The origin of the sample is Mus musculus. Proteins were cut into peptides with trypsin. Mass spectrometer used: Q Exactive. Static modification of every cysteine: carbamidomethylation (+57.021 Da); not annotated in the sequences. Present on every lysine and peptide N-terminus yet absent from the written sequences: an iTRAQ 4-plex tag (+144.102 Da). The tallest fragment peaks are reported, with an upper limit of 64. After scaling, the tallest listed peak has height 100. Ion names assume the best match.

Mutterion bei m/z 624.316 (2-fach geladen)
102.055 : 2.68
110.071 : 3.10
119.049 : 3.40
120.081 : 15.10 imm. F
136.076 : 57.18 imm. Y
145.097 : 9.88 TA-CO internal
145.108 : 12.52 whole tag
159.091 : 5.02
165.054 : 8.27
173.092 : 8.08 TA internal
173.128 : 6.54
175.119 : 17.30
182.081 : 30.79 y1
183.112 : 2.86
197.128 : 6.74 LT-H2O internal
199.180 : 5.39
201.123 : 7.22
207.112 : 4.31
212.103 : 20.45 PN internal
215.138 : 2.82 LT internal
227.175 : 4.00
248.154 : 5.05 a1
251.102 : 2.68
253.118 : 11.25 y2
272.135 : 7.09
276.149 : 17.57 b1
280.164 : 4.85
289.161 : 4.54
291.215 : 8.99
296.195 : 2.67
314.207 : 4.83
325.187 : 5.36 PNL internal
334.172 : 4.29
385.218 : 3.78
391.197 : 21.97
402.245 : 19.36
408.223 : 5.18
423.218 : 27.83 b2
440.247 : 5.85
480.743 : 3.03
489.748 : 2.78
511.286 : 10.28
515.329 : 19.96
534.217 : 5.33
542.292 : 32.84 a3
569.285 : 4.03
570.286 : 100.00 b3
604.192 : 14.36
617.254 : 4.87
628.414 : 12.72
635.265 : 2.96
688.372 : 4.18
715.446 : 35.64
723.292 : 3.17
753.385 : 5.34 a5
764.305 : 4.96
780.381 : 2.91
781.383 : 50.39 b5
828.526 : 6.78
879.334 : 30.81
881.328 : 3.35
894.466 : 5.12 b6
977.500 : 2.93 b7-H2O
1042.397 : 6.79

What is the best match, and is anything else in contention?
MFFPNLTAY [high]

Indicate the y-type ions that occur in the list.
y1 and y2.

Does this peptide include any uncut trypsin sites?
None were missed.

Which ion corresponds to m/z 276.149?
Ion b1 is the peak at m/z 276.149: the first residue (M), charge 1+.